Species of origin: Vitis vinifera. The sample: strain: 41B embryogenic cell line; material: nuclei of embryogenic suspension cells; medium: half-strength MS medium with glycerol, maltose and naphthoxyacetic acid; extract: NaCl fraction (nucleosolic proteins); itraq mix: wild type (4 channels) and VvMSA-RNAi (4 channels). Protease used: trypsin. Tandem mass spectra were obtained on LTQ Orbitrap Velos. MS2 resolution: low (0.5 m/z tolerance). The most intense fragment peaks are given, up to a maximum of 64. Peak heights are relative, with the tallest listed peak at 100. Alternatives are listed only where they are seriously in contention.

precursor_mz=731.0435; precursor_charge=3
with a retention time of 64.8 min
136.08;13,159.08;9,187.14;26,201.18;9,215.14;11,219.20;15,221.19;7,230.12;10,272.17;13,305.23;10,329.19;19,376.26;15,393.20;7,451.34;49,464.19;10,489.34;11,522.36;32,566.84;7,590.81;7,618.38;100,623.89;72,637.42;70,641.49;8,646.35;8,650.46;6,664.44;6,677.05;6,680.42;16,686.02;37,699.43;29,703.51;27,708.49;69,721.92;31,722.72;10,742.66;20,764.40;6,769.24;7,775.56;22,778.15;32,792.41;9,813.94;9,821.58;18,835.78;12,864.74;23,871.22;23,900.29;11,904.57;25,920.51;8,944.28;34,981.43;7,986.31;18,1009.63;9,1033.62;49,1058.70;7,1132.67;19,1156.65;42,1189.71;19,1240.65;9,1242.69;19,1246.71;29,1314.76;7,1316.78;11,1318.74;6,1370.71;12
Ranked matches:
1. SAAYASLQQYSEALADAK(+304.21), 0.99
Formula: C89[13C]7H151N24[15N]O33
Monoisotopic mass: 2190.1111 Da
Explained intensity: 40%
Bond coverage: 13 of 17
Measured neutral mass: 2190.109 Da
Fragment matches: 451.34 -> y1 | 522.36 -> y2 | 637.42 -> y3 | 708.49 -> y4 | 821.58 -> y5 | 864.74 -> y13(2+) | 900.29 -> y14(2+) | 981.43 -> y15(2+) | 159.08 -> b2 | 230.12 -> b3 | 393.20 -> b4 | 464.19 -> b5 | 664.44 -> b7 | 792.41 -> b8 | 920.51 -> b9 | 650.46 -> b12(2+) | 1370.71 -> b13 | 686.02 -> b13(2+) | 742.66 -> b14(2+) | 778.15 -> b15(2+) | 835.78 -> b16(2+) | 871.22 -> b17(2+) | 646.35 -> b7-H2O | 641.49 -> b12-H2O(2+) | 677.05 -> b13-H2O(2+) | 136.08 -> Y immonium